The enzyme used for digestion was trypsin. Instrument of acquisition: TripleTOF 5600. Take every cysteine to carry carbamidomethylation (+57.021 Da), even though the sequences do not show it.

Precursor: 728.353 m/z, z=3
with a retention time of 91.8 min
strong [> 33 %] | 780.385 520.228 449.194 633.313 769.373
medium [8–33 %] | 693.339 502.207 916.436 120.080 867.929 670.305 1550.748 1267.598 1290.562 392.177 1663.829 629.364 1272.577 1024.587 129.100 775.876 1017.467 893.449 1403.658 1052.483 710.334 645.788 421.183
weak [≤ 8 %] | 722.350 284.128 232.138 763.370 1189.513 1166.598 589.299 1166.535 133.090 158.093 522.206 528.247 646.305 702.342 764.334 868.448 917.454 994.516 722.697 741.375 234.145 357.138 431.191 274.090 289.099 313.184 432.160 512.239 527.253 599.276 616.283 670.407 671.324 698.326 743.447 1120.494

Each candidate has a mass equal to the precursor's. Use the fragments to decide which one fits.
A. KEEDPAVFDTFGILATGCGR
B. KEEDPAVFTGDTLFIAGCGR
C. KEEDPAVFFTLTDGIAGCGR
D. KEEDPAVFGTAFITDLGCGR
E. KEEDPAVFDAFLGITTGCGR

B, peptide KEEDPAVFTGDTLFIAGCGR.

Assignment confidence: 99%
Annotated peaks: 120.08 F immonium; 158.09 y1-NH3; 232.14 y2; 392.18 y3; 432.16 y4-NH3; 449.19 y4; 502.21 b4; 520.23 y5; 599.28 b5; 616.28 y6-NH3; 633.31 y6; 645.79 b12++; 670.31 b6; 693.34 b13-H2O++; 702.34 b13++; 722.35 prec-H2O+++; 741.38 a7; 763.37 y7-NH3; 769.37 b7; 775.88 b14++; 780.39 y7; 867.93 b16++; 893.45 y8; 916.44 b8; 994.52 y9; 1267.60 y12; 1272.58 b12-H2O; 1290.56 b12; 1403.66 b13; 1550.75 b14; 1663.83 b15